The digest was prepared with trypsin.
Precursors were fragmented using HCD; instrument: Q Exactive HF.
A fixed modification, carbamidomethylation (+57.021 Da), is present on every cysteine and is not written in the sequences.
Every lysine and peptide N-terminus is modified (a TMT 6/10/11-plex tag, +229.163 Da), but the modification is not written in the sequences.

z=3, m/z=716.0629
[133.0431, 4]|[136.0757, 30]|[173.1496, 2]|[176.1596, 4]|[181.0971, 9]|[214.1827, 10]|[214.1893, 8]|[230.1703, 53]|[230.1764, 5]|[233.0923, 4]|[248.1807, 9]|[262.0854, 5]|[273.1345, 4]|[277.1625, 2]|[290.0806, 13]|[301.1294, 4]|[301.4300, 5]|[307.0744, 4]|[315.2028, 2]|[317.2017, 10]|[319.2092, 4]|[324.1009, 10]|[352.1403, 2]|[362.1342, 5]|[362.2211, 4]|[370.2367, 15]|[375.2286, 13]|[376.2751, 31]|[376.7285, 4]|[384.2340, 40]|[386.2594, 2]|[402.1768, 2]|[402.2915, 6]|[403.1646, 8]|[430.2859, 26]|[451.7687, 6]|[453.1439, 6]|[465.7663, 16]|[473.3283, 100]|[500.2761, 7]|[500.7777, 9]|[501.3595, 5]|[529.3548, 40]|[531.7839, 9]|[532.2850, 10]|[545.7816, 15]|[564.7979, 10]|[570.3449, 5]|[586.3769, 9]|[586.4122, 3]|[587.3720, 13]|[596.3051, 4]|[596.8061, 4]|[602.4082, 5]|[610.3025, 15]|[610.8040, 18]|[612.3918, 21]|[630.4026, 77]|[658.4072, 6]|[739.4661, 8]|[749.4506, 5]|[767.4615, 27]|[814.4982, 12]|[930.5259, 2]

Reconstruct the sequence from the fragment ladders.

The uncharged mass of the precursor at m/z 716.0629 (3+) is 2145.167 Da.

y fragments, read from the C-terminus, starting with one water and one proton (19.018):
y1 376.2751: +357.2573 = K(+229.16)
y2 473.3283: +97.0532 = P
y3 587.3720: +114.0437 = N
y4 658.4072: +71.0352 = A
y? 814.4982: +156.0910 = a mass that would fit R, or G + V
Gap between the last y ion and the whole peptide (MH+): 1331.68 = an open gap

Take a proton (1.007) as the start and read the b series from the N-terminus:
b1 317.2017: +316.1944 = S with the terminal +229.16
b2 430.2859: +113.0842 = L/I
b3 529.3548: +99.0689 = V
b4 630.4026: +101.0478 = T
b5 767.4615: +137.0589 = H
b6 930.5259: +163.0644 = Y

From b 930.5259, y 814.4982 and the neutral mass: 402.16 = an open gap

Sequence with mass gaps: SLVTHY(402.16 Da)(156.0910 Da)ANPK. Mass does not tell L from I, so L stands for either.

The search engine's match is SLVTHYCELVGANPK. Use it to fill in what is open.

C(cam)EL weighs 402.157, for the gap of 402.16.
VG weighs 156.090, for the gap of 156.0910.
Calculated mass 2145.166 Da; observed 2145.167 Da.

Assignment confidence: 99%
Fragment ions: 133.0431 C(cam) immonium, 136.0757 Y immonium, 230.1703 intact tag, 262.0854 int CE-CO, 273.1345 int HY-CO, 290.0806 int CE, 301.1294 int HY, 317.2017 b1, 324.1009 int YC, 375.2286 b5-H2O++, 376.2751 y1, 384.2340 b5++, 402.1768 int THY, 402.2915 a2, 403.1646 int CEL, 430.2859 b2, 453.1439 int YCE, 465.7663 b6++, 473.3283 y2, 501.3595 a3, 529.3548 b3, 545.7816 b7++, 570.3449 y3-NH3, 587.3720 y3, 602.4082 a4, 610.3025 b8++, 610.8040 b8++ isotope, 612.3918 b4-H2O, 630.4026 b4, 658.4072 y4, 739.4661 a5, 749.4506 b5-H2O, 767.4615 b5, 814.4982 y6, 930.5259 b6